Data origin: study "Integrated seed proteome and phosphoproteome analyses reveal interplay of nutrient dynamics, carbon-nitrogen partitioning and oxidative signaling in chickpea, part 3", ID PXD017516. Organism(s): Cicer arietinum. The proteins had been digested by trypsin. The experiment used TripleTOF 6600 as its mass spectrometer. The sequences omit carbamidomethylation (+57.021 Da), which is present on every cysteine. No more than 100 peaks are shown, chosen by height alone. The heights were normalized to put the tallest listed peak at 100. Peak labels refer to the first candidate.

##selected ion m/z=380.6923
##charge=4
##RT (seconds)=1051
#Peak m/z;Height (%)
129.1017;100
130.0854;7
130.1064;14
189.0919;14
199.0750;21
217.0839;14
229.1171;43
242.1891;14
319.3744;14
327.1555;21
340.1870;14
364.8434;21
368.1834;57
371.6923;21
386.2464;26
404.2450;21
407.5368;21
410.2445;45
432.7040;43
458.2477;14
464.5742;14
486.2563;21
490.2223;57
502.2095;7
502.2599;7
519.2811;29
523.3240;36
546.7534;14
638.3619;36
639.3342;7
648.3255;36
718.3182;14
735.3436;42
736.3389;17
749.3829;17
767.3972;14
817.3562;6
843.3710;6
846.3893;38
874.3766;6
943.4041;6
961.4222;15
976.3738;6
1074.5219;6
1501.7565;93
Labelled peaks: 404.25 (y3), 519.28 (y4), 648.33 (y5), 735.34 (y6), 368.18 (y6++), 432.70 (y7++), 490.22 (y8++), 546.75 (y9++), 364.84 (y9+++), 407.54 (y10+++), 129.10 (y1-H2O), 130.09 (y1-NH3), 386.25 (y3-H2O), 502.26 (y4-NH3), 718.32 (y6-NH3), 846.39 (y7-H2O), 961.42 (y8-H2O), 1074.52 (y9-H2O), 410.24 (b4-H2O), 523.32 (b5-H2O), 638.36 (b6-H2O), 639.33 (b6-NH3), 767.40 (b7-H2O), 217.08 (ES internal), 242.19 (LK internal), 486.26 (KLDE internal), 130.11 (y1-H2O iso1)
Candidate: EGLKLDESEDEKK
Conf.: 0.99
Also possible: none in contention
Mods: none
Chemical formula: C63H106N16O27
Theoretical neutral mass: 1518.7413 Da
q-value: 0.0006
From protein: Heat shock cognate protein 80 (LOC101491735, A0A1S2XPL0)
Position in protein: 518-530
Taxon: Cicer arietinum
Neutral mass: 1518.740 Da
Residues the ladder does not order: E1-L3, E11-K13